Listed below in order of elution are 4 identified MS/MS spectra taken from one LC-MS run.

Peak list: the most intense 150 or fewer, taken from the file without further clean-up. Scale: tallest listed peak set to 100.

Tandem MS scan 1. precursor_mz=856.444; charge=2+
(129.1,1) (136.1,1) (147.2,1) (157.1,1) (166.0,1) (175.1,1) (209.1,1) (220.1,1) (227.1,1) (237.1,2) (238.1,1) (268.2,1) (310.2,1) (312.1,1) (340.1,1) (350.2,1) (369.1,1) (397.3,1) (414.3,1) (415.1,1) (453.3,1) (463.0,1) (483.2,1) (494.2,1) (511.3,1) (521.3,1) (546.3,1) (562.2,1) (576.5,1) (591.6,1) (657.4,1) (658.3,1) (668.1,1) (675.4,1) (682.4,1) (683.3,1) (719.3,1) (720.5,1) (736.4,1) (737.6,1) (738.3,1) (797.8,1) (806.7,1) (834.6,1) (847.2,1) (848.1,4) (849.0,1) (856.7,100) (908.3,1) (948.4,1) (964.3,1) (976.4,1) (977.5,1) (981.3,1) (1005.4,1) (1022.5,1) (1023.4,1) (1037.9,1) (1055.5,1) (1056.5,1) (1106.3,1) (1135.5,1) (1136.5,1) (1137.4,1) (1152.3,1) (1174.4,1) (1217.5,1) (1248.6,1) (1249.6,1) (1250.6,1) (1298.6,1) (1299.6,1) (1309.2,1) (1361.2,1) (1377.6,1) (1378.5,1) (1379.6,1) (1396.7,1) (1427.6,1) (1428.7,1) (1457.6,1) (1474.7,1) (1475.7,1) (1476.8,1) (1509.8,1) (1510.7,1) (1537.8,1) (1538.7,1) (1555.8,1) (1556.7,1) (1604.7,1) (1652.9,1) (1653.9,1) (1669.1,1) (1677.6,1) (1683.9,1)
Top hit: RKEGGEGYVPTSYLR (99%)
Mods: none; Calculated monoisotopic mass: 1710.8689 Da; Backbone bonds with an ion: 6 of 14; Order taken from the database: K2-E3, G4-E6, G7-V9, P10-T11, S12-L14
Ion assignments:
175.1: y1
976.4: b9
847.2: prec-H2O^2
1055.5: y9
1298.6: y12
657.4: b6
414.3: b3
157.1: y1-H2O
1537.8: b14
1056.5: y9 isotope
1299.6: y12 isotope
719.3: y6-NH3
977.5: b9 isotope
129.1: a1
736.4: y6
268.2: b2-NH3
1538.7: b14 isotope
1555.8: y14
1556.7: y14 isotope
453.3: b4-H2O
136.1: imm Y
658.3: b6 isotope
521.3: y4-NH3
415.1: b3 isotope
511.3: b5-NH3
1174.4: b11
1396.7: a13
397.3: b3-NH3

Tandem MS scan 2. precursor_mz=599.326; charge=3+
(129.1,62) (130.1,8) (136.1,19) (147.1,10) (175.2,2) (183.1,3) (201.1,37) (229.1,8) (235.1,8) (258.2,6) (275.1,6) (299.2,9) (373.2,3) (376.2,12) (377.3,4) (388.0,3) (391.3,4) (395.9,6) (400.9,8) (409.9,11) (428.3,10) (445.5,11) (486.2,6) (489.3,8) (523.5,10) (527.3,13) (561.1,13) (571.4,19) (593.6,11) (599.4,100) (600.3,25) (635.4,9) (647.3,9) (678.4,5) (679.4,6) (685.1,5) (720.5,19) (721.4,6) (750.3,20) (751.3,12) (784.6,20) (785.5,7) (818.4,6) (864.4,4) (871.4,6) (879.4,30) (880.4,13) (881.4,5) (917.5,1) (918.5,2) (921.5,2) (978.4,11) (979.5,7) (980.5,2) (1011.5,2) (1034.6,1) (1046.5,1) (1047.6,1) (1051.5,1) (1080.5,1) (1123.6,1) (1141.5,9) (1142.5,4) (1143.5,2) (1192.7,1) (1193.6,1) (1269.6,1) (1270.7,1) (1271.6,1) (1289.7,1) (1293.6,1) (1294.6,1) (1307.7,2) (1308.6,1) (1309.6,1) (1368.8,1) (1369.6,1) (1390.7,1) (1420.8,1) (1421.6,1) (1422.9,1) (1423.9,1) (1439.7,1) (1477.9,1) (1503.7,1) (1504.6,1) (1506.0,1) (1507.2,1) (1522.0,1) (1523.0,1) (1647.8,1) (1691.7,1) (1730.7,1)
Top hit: DLKAVKYVECSALTQK (90%)
Ion assignments:
129.1: y1-H2O
201.1: a2
879.4: y8
750.3: y7
784.6: y14^2
720.5: y13^2
571.4: y10^2
136.1: imm Y
561.1: y15^3
527.3: b5
880.4: y8 isotope
376.2: y3
751.3: y7 isotope
978.4: y9
593.6: prec-H2O^3
409.9: b7^2
428.3: b4
147.1: y1
523.5: y14^3 or b9^2
647.3: y6
635.4: y11^2
1141.5: y10
400.9: b7-H2O^2
229.1: b2
489.3: y4
979.5: y9 isotope
258.2: y2-NH3
818.4: b7
275.1: y2
685.1: y12^2
1142.5: y10 isotope
377.3: y3 isotope
1307.7: b12
1269.6: y11
917.5: b8
1270.7: y11 isotope
1308.6: b12 isotope
1439.7: y13

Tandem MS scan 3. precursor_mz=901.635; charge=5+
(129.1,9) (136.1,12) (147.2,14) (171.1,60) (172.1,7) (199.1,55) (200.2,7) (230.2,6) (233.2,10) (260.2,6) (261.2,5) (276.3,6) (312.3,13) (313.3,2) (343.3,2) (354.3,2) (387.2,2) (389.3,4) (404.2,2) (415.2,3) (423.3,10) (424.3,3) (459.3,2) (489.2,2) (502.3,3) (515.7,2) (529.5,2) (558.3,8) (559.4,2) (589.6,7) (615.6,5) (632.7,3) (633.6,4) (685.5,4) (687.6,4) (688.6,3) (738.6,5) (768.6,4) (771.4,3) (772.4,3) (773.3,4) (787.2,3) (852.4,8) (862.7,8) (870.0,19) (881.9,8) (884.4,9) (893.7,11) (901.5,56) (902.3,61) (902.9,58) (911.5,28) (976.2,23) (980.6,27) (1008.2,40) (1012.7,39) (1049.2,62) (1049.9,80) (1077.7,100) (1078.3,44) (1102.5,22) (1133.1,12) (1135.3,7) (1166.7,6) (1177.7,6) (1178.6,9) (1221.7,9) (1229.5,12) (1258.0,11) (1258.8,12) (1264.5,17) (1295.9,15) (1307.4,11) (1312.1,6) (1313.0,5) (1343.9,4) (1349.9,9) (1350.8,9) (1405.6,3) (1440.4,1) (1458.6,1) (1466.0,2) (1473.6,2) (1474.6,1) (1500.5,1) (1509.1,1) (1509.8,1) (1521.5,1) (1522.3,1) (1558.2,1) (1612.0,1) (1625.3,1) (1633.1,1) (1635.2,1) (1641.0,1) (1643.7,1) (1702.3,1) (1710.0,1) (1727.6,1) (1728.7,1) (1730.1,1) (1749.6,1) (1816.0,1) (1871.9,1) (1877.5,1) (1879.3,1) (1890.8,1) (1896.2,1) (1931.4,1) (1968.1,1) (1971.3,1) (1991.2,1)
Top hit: VVIFQQEQENKIQSHSRGEYNVYSTFQSHEPEFDYLK (90%)
Mods: none; Calculated monoisotopic mass: 4503.1408 Da; Backbone bonds with an ion: 13 of 36; Order taken from the database: Q5-Q8, N10-V22, Y23-Q27, H29-E30, P31-E32, F33-D34
Ion assignments:
171.1: a2
199.1: b2
911.5: y7
1264.5: y10
147.2: y1
312.3: b3
136.1: imm Y
1307.4: b22^2
893.7: y22-H2O^3 or y22-NH3^3
1258.0: b21^2 or y31-H2O^3
423.3: y3
129.1: y1-H2O
1178.6: y29^3
1135.3: y28^3
230.2: b4^2
1177.7: y9
260.2: y2
685.5: y5
424.3: y3 isotope
343.3: y5^2
459.3: b4

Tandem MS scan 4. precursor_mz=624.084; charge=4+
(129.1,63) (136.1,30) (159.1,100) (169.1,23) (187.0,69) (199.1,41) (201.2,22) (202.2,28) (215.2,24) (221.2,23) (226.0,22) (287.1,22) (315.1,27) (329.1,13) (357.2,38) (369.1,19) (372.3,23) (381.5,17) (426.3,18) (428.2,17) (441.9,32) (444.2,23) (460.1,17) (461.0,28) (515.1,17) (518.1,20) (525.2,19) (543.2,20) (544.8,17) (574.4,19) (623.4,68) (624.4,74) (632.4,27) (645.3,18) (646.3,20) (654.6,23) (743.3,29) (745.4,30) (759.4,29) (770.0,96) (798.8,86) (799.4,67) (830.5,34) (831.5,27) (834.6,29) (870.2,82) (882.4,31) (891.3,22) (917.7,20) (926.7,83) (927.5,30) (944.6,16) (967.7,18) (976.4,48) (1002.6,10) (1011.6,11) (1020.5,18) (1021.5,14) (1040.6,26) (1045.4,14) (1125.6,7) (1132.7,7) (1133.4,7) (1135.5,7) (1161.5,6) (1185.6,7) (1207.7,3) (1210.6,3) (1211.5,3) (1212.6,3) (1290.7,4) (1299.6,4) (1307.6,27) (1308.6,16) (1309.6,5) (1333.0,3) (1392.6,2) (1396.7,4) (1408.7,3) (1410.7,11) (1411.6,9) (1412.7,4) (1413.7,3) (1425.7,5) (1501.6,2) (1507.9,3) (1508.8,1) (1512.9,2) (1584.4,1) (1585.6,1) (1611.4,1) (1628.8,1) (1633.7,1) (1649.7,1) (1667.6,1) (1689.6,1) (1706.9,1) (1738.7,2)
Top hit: VSGGLEVLAEKCPNLTHLNLSGNK (90%)
Ion assignments:
159.1: a2
770.0: y14^2 or y22^3
798.8: y23^3
926.7: y17^2
870.2: y16^2
187.0: b2
129.1: y1-H2O
976.4: y18^2
441.9: y8^2
882.4: y8
745.4: y7
834.6: y15^2
1307.6: y12
632.4: y6
1040.6: y19^2
654.6: y12^2
169.1: b2-H2O
226.0: b3-H2O
543.2: b6
518.1: y5
525.2: b6-H2O
1308.6: y12 isotope
1045.4: b20^2
1410.7: y13
1411.6: y13 isotope
1125.6: y21^2
1290.7: y12-NH3
1210.6: y11
1211.5: y11 isotope
1392.6: y13-H2O
1738.7: y16

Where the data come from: In terms of species, the sample is from Homo sapiens. The sample: strain: HEK; material: cell lysate; extract: GFP-Trap immunoprecipitation, on-bead trypsin/LysC digest; time: 2 days after transfection. Proteins were digested with trypsin. MS instrument: Orbitrap Fusion | fragmentation: HCD. Low-resolution MS/MS; allow 0.5 m/z on fragment masses.